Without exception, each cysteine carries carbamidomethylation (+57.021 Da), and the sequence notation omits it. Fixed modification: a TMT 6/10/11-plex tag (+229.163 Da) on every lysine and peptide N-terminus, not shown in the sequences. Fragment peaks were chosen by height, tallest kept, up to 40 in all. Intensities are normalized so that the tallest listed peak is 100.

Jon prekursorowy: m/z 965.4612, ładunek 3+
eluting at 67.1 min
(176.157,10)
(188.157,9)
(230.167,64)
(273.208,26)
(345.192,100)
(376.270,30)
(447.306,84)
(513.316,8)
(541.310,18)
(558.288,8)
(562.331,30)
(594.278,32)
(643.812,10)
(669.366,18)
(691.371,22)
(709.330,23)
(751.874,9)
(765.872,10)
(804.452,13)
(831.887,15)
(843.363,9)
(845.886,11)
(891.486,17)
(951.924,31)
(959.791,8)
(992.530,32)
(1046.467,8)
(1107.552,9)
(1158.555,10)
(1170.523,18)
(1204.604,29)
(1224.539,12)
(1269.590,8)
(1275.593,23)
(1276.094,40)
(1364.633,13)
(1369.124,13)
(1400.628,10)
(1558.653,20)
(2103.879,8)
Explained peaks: [(345.192, "b1"), (447.306, "y2"), (230.167, "tag ion"), (1276.094, "y20++ 13C"), (992.530, "y7"), (594.278, "b8++"), (951.924, "b14++"), (562.331, "y3"), (376.270, "y1"), (1204.604, "y9"), (1275.593, "y20++"), (709.330, "b10++"), (691.371, "y4"), (1170.523, "b8-NH3"), (541.310, "b3"), (669.366, "b4"), (891.486, "y6"), (1364.633, "y10"), (804.452, "y5"), (1224.539, "b19++"), (845.886, "b12++"), (765.872, "b11++"), (643.812, "b9++"), (1400.628, "b10-NH3"), (1107.552, "y8"), (1269.590, "b9-NH3"), (959.791, "parent-NH3+++"), (513.316, "a3")]
Proposed peptide: DPVQCSRDVMICPDTSLEDAK
Confidence in the match: secure
Mods: only the fixed ones | Calculated monoisotopic mass: 2893.4026 Da | Mass error: -14.1 ppm | Matched intensity: 83% | Bond coverage: 16 of 20 | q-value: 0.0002 | Organism: Mus musculus | Order not fixed by the main ion series: P2-V3, C5-D8

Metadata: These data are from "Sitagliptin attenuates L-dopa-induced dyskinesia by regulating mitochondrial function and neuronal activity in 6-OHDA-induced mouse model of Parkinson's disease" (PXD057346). The biological source of the sample is Mus musculus. Sample details: run type: fraction series; material: striatum; mixed conditions: vehicle + L-dopa and sitagliptin + L-dopa; fraction: fraction 09. The proteins had been digested by trypsin. Instrument and fragmentation method: Orbitrap Exploris 240, HCD.